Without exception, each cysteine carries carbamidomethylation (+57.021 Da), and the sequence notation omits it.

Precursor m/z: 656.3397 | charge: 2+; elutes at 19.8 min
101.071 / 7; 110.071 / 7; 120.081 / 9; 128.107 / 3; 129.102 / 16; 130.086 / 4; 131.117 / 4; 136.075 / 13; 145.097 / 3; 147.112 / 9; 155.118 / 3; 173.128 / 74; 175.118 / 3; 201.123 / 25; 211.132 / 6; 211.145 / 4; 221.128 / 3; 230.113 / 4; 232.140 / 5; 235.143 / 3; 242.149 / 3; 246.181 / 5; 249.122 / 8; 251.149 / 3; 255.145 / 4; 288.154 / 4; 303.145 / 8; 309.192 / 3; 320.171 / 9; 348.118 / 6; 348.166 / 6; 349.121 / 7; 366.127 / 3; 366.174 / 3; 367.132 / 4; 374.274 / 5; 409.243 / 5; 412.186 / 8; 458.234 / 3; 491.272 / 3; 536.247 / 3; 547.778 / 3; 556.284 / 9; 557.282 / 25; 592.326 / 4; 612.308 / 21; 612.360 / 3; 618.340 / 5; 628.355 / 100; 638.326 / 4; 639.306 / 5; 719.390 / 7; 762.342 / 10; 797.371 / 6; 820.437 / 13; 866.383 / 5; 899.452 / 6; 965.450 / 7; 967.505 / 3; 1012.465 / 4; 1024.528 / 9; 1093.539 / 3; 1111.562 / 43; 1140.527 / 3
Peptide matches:
1) TVSGFTTEDKVK | 90%
Modifications: none | Elemental formula: C57H94N14O21 | Calculated mass: 1310.6718 Da | Mass error: -5.3 ppm | Share of listed intensity explained: 40% | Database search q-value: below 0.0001 | Source protein: RING-type E3 ubiquitin transferase (LOC116300724, A0A6P8IFH1) | Residues: 241-252 | Precursor neutral mass: 1310.665 Da | Residues the ladder does not order: T1-V2, E8-D9
Fragment assignments: {"147.112": "y1 +K", "246.181": "y2 +V", "374.274": "y3 +K", "618.340": "y5 +ED", "719.390": "y6 +T", "820.437": "y7 +T", "967.505": "y8 +F", "1024.528": "y9 +G", "1111.562": "y10 +S", "556.284": "y10 2+", "201.123": "b2 +TV", "288.154": "b3 +S", "129.102": "y1-H2O", "130.086": "y1-NH3", "1093.539": "y10-H2O", "173.128": "a2", "120.081": "F immonium"}

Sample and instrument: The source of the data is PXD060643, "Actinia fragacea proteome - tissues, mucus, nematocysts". Sampled organism(s): Actinia fragacea. Conditions of this sample: material: nematocysts; extract: SDT buffer protein extract, trypsin digest. Proteolytic enzyme: trypsin. The data come from Q Exactive HF.